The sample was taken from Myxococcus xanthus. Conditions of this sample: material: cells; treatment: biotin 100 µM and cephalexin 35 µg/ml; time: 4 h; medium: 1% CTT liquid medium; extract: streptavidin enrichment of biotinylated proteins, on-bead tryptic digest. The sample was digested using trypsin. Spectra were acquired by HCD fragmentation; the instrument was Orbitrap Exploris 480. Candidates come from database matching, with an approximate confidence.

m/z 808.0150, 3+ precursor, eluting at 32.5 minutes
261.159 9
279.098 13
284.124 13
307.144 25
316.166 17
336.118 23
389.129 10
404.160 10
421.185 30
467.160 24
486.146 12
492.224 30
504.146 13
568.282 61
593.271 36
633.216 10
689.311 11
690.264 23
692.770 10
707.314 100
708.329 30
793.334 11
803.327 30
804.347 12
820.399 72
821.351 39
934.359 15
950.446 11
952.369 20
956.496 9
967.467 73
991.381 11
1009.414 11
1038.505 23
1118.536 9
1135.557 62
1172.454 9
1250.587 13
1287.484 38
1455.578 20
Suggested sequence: TGDDDFGLMGYDPAFLNTANC(+57.02)K
Estimated confidence: very strong, 99%
Next best: none close
Mods: carbamidomethylation on C21
Formula: C104H152N26O37S2
Error: -0.9 ppm
Cleavages seen: 12 of 21
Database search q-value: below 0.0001
Taxon: Myxococcus xanthus
Precursor neutral mass: 2421.023 Da
Annotation: 307.144 y2; 421.185 y3; 492.224 y4; 593.271 y5; 707.314 y6; 820.399 y7; 967.467 y8; 1038.505 y9; 1135.557 y10; 568.282 y10++; 1250.587 y11; 389.129 b4; 952.369 b9; 1172.454 b11; 1287.484 b12; 1455.578 b14; 404.160 y3-NH3; 950.446 y8-NH3; 1118.536 y10-NH3; 486.146 b5-H2O; 633.216 b6-H2O; 803.327 b8-H2O; 934.359 b9-H2O; 991.381 b10-H2O; 261.159 int(FL); 279.098 int(YD); 284.124 int(DPA); 316.166 int(PAF); 336.118 int(GYD); 467.160 int(MGYD)